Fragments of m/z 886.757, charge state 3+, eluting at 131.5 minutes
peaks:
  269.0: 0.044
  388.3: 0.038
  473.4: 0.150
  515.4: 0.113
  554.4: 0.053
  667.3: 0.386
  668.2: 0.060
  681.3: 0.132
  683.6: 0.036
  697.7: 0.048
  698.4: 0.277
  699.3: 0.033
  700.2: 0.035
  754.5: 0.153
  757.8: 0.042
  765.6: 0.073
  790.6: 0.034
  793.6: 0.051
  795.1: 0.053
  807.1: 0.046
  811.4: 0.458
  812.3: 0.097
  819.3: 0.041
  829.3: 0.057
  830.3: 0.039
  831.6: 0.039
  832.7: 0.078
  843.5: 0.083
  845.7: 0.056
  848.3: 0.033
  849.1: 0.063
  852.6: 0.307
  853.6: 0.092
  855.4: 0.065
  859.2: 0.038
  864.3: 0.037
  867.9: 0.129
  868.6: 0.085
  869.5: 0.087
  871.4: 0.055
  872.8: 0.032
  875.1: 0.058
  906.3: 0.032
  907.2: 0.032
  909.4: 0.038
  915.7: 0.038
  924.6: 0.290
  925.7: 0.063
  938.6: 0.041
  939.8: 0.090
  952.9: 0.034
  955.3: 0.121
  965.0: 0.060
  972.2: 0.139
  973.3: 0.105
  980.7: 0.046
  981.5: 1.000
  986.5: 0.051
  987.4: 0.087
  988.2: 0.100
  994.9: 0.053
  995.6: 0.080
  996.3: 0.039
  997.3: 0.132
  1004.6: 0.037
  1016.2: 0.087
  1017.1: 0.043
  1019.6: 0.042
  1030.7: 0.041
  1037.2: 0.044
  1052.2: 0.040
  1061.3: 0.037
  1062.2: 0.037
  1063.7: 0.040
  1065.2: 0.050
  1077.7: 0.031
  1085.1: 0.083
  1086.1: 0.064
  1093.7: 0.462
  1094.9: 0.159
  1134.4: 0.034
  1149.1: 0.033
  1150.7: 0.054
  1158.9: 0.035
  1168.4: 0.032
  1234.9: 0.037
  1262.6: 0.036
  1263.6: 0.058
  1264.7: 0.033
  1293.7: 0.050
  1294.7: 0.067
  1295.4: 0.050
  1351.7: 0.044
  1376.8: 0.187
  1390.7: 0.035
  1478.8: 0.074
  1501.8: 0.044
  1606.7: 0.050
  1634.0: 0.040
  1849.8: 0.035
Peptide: GFPGNPGAP[+15.9949]GSP[+15.9949]GPAGQQGAIGSP[+15.9949]GPAGPR
Assignment confidence: 0.70
Runners-up: none close
Observed mass: 2657.249 Da
Labelled peaks: b5 (473.4), y6 (554.4), y7 (667.3), y7+i (668.2), b8-NH3 (681.3), y15^2 (683.6), b8 (698.4), b8+i (699.3), y8 (754.5), y9 or b9 (811.4), y19-H2O^2 (843.5), y19^2 (852.6), b20^2 (867.9), b10 (868.6), b22^2 (952.9), b11 (955.3), y22-H2O^2 (972.2), b23-H2O^2 (987.4), y11 (995.6), y25^2 (1093.7), y26^2 (1150.7), b15 (1293.7), b17 (1478.8), b18 (1606.7)

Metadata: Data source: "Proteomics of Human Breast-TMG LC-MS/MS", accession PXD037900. The study characterises the proteome of decellularized normal human breast tissue extracellular matrix and the tissue matrix gel hydrogel derived from it, to check that the hydrogel preserves native matrix proteins, especially collagens. Breast tissue from two mastectomy patients was decellularized, freeze-dried and analysed by LC-MS/MS. These runs cover the decellularized matrix samples. Sample details: organism: Homo sapiens; material: decellularized breast tissue extracellular matrix; method: nanoLC-MS/MS, LTQ-Orbitrap Elite. Digested with trypsin. Fragmentation = CID. Fragments were measured at unit resolution, so match them within 0.5 m/z.